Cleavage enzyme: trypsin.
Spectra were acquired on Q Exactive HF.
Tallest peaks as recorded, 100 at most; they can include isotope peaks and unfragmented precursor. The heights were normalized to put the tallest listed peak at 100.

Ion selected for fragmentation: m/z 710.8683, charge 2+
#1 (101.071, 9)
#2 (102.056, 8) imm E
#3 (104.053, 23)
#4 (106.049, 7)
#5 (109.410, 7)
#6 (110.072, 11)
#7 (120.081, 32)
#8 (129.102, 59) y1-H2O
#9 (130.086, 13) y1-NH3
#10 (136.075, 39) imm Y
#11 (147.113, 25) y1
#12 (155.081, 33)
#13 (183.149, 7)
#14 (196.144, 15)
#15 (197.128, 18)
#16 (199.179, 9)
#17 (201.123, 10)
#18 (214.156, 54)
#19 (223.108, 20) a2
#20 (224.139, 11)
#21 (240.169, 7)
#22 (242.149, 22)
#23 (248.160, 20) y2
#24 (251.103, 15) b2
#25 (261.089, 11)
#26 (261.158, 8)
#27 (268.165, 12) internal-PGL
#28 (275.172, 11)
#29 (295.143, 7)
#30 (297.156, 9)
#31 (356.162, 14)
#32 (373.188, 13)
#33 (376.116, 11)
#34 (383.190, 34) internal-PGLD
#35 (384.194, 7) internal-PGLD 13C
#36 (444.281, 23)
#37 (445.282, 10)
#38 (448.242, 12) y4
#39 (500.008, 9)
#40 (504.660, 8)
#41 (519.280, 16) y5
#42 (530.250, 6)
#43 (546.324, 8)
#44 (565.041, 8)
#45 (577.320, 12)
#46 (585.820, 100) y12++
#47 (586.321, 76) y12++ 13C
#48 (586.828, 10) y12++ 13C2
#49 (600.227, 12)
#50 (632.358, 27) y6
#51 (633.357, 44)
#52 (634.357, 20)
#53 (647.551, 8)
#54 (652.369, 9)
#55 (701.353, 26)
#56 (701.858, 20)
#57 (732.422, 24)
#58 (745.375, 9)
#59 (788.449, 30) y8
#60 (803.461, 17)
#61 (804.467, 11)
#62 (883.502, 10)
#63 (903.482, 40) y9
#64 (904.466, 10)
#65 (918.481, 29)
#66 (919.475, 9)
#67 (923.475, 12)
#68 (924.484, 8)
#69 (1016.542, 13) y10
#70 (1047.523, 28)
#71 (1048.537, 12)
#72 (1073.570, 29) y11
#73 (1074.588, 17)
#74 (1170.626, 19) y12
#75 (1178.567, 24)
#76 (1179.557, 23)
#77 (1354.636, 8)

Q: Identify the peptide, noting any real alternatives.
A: YSPGLDGVIAAETK
Confidence: 99%
Another precursor seems to contribute: QLMEDAVSSALQK, 2+, precursor 710.36. Ions: b2 (242.149), y2 (275.172), b3 (373.188), y5 (546.324), y6 (633.357), y7 (732.422), y8 (803.461), y9 (918.481), y10 (1047.523), y11 (1178.567)